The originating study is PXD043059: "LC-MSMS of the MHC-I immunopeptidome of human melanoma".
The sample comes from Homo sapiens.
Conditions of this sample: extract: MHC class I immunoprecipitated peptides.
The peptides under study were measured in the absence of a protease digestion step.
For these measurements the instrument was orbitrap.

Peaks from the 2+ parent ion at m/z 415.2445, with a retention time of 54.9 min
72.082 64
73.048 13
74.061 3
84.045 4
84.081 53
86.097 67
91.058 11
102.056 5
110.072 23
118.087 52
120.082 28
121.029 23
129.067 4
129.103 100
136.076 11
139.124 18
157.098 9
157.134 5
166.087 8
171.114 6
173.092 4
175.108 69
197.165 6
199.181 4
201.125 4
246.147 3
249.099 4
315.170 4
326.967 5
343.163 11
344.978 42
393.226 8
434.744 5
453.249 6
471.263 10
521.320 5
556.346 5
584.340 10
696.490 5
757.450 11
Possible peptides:
  KLGGDLAGV | 55%
  AVTAQLAGV | 40%
Different peptides fit this precursor.
Measured neutral mass: 828.474 Da
Ions assigned (best match):
175.108: y2
86.097: L/I immonium
72.082: V immonium
84.081: K-NH3 immonium
118.087: y1
343.163: internal LGGD
471.263: b5
584.340: b6
157.098: y2-H2O
453.249: b5-H2O
556.346: a6
246.147: y3